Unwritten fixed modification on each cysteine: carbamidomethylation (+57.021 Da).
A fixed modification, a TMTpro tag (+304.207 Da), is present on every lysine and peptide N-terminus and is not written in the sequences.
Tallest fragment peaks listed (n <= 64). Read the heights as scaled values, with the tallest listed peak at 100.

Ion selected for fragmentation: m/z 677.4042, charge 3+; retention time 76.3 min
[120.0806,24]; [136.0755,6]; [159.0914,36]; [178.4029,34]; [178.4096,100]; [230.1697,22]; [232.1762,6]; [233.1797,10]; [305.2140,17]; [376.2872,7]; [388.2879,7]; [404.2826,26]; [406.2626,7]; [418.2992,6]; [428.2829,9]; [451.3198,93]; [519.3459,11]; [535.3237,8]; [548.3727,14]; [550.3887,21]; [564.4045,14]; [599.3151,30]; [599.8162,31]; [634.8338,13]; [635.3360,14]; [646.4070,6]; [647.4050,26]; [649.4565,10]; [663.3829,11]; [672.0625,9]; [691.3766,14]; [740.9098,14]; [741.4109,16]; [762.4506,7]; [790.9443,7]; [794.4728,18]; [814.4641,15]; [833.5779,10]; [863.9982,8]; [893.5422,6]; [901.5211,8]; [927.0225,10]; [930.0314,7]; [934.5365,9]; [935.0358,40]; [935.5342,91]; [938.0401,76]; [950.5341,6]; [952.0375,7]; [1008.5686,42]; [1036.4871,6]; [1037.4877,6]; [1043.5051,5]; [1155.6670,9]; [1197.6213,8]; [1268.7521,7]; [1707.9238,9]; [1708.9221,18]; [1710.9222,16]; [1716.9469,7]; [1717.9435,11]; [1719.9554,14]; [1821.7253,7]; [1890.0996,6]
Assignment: VMQVLNADAIVVK with a sodium ion in place of a proton (+21.982 Da); the site is not settled 0.90
Fragment ions:
y1 451.3198
b1 404.2826
y2 550.3887
cleaved tag 305.2140
b3 663.3829
y5 833.5779
y3 649.4565
y8 1155.6670
b2 535.3237
b8 1197.6213
b4 762.4506
y9 1268.7521
a1 376.2872

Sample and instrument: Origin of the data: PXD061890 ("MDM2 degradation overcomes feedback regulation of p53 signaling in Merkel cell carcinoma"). Sample: Homo sapiens. For digestion, trypsin was used. These are HCD spectra acquired on Orbitrap Fusion Lumos.